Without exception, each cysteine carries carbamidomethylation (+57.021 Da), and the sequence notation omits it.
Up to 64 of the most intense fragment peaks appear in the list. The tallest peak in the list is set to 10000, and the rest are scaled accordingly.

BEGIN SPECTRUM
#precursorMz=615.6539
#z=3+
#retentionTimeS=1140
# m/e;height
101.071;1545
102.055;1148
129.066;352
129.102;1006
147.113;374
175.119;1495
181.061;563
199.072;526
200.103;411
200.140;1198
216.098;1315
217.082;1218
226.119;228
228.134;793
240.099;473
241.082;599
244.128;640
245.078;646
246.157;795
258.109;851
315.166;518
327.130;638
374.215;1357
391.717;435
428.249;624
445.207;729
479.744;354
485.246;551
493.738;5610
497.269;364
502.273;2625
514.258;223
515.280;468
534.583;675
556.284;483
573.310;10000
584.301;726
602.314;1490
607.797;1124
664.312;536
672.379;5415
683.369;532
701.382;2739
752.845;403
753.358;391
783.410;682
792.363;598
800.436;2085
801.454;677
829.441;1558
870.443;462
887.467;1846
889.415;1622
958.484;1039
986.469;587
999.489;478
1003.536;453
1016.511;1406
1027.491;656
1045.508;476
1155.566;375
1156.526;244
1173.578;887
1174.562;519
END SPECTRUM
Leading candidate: KDALSSVQESQVAQQAR (very strong, 99%)
Modifications: none
Theoretical neutral mass: 1843.9388 Da
Precursor error: +0.6 ppm
Bonds covered: 15 of 16
Source protein: Apolipoprotein C-III (APOC3, P02656)
Position in protein: 44-60
Precursor neutral mass: 1843.940 Da
Residues whose order the peaks leave open: K1-D2
Peak annotations: 175.119 = y1+, 246.157 = y2+, 374.215 = y3+, 502.273 = y4+, 573.310 = y5+, 672.379 = y6+, 800.436 = y7+, 887.467 = y8+, 1016.511 = y9+, 244.128 = b2+, 315.166 = b3+, 428.249 = b4+, 515.280 = b5+, 602.314 = b6+, 701.382 = b7+, 829.441 = b8+, 958.484 = b9+, 479.744 = b9++, 1045.508 = b10+, 1173.578 = b11+, 485.246 = y4-NH3+, 556.284 = y5-NH3+, 783.410 = y7-NH3+, 870.443 = y8-NH3+, 999.489 = y9-NH3+, 226.119 = b2-H2O+, 497.269 = b5-H2O+, 584.301 = b6-H2O+, 683.369 = b7-H2O+, 514.258 = b10-H2O++, 1155.566 = b11-H2O+, 199.072 = int ES-H2O, 200.103 = int AQ, 200.140 = int VQ-CO, 216.098 = int SQ, 217.082 = int ES, 228.134 = int VQ, 240.099 = int QE-H2O, 258.109 = int QE, 101.071 = imm. Q, 102.055 = imm. E

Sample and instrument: Sample origin: Homo sapiens. Recorded for this sample: material: high density lipoprotein (HDL) particles; clinical group: chronic heart failure, NYHA class IIIb; fraction: SCX salt step 20 mM; method: 2D SCX/RP LC-MS/MS, Q Exactive. Fragmented by HCD.